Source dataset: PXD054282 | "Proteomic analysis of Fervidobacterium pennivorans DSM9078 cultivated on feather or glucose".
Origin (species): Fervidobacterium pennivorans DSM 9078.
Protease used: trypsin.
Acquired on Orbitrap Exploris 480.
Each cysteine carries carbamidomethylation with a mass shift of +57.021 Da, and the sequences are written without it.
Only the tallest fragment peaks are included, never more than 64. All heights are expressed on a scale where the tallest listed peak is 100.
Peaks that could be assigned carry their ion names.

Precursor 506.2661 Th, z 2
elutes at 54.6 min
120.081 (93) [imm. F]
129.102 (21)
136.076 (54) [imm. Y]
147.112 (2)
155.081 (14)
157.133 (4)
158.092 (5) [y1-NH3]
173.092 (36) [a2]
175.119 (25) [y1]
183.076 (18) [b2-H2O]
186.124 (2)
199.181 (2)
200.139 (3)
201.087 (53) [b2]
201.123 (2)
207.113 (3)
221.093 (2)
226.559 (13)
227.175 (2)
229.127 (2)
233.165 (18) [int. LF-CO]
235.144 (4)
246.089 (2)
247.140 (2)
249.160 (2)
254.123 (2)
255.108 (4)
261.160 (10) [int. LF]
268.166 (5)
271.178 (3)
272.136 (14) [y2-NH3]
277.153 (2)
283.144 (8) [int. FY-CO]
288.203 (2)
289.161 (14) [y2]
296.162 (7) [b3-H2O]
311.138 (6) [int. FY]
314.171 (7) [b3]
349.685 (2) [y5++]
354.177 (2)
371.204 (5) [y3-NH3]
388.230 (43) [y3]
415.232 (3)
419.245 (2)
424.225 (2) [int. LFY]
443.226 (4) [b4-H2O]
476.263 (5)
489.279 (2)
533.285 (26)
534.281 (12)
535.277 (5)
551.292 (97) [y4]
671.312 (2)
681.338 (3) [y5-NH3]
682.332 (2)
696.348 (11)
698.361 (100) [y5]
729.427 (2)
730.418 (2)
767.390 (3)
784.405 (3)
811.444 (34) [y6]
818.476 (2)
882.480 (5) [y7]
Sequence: EALFYVNR [firm]
Modifications: none
Molecular formula: C47H70N12O13
Matched intensity: 78%
Bond coverage: 7 of 7
Neutral mass: 1010.518 Da
Residues the ladder does not order: none
Likely also present: AKLLYGTAYGGMIR, charge 3, m/z 505.28; its peaks: 200.14 b2 | 288.20 y2 | 419.25 y3 | 476.26 y4 | 533.29 y5 | 696.35 y6 | 767.39 y7 | 818.48 b8